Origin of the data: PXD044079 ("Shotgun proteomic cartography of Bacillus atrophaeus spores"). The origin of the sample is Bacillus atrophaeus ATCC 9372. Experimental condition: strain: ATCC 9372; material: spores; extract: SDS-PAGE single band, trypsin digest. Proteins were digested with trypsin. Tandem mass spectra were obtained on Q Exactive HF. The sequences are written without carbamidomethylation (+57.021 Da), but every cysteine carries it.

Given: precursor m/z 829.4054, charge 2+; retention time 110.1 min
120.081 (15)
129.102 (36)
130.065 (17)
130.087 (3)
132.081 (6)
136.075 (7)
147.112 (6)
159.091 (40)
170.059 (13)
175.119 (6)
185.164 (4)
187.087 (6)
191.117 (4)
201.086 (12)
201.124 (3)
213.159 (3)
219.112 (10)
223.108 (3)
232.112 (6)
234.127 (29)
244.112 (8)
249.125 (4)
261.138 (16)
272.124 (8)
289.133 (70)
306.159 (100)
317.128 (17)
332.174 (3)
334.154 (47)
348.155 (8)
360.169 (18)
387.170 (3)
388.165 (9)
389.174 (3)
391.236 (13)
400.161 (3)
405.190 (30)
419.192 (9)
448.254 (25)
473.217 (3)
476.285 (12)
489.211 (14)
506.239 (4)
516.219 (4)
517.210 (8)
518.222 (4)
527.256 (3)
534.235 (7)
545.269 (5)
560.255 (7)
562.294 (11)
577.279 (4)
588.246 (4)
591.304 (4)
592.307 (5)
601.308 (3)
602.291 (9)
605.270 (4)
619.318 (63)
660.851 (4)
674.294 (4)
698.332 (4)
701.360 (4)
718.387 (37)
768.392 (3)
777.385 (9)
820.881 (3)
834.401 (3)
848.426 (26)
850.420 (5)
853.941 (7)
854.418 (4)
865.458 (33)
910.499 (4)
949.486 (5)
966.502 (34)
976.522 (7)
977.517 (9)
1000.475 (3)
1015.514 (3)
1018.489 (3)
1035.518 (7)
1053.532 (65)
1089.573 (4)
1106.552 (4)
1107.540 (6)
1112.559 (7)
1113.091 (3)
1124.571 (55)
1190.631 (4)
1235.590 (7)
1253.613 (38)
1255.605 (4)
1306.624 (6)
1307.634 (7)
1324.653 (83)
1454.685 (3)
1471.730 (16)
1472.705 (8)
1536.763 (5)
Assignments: 147.112 y1, 391.236 y3, 448.254 y4, 562.294 y5, 619.318 y6, 718.387 y7, 865.458 y8, 966.502 y9, 1053.532 y10, 1124.571 y11, 1253.613 y12, 1324.653 y13, 1471.730 y14, 334.154 b2, 405.190 b3, 534.235 b4, 605.270 b5, 129.102 y1-H2O, 130.087 y1-NH3, 545.269 y5-NH3, 602.291 y6-NH3, 701.360 y7-NH3, 848.426 y8-NH3, 1035.518 y10-H2O, 1106.552 y11-H2O, 1107.540 y11-NH3, 1235.590 y12-H2O, 1307.634 y13-NH3, 1454.685 y14-NH3, 516.219 b4-H2O, 674.294 b6-H2O, 306.159 a2, 506.239 a4, 577.279 a5, 820.881 prec-NH3++, 191.117 internal FA-CO, 201.086 internal AE, 219.112 internal FA, 272.124 internal AEA, 348.155 internal FAE, 419.192 internal FAEA, 120.081 F immonium, 159.091 W immonium
Proposed peptide: WFAEASTFVGNGPFK (confidence 99%)
Elemental formula: C80H108N18O21
Monoisotopic mass: 1656.7936 Da
Mass error: +1.6 ppm
Cleavages seen: 13 of 14
From protein: Dipeptide ABC transporter (Dipeptide-binding lipoprotein) (BATR1942_04165, A0ABM5LVM4)
Protein's organism: Bacillus atrophaeus
Residues whose order the peaks leave open: P13-F14
Likely also present: KMFEQLGITDETLKAWDSITR, charge 3, m/z 828.09; its peaks: 175.119 y1, 476.285 y4, 591.304 y5, 777.385 y6, 976.522 y8